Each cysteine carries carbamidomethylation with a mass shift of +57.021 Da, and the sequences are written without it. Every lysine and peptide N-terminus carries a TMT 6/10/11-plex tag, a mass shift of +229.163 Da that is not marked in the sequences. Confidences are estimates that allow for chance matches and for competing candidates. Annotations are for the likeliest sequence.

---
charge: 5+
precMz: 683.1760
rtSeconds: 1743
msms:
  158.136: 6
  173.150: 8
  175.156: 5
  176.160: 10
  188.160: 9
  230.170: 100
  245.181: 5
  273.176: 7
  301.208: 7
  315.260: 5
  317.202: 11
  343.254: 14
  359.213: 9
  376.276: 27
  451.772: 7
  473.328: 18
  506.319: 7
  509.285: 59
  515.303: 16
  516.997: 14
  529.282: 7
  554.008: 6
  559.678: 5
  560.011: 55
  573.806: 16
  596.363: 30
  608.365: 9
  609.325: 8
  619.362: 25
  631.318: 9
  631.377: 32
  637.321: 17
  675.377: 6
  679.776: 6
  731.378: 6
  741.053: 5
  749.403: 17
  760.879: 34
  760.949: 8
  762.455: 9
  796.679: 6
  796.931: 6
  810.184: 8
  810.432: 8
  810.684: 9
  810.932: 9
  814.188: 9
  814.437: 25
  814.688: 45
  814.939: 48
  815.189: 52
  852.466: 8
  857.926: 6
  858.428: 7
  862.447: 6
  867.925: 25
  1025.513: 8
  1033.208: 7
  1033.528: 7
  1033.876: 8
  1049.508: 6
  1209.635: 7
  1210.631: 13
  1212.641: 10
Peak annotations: 230.170 whole tag, 359.213 b1+, 376.276 y1+, 451.772 b4++, 509.285 b5++, 516.997 y7+++, 560.011 y8+++, 573.806 b6++, 596.363 y6++, 608.365 y3+, 609.325 b7++, 631.377 y10+++, 679.776 parent-NH3^5, 731.378 int KEDE, 741.053 b14+++, 760.879 b10++, 867.925 b12++
Best match: EGKEDEASTDVDEKPKETMK
Confidence: 99%
Protein match: Monocarboxylate transporter 1 (Slc16a1, P53986); Residues: 454-473; Stretches of unproven order: G2-E4, S8-D10, V11-D12, P15-E17, T18-M19

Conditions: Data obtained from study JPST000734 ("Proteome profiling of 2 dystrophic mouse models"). Sample: Mus musculus. Conditions of this sample: strain: C57BL/6 background; material: tibialis anterior muscle; health: mixed: healthy and Duchenne muscular dystrophy models; multiplexed genotypes: wild type, mdx, mdx52 (3 mice each); fraction: IEF fraction 41. Enzymatic digestion was performed using trypsin. Data were collected with HCD fragmentation on Q Exactive.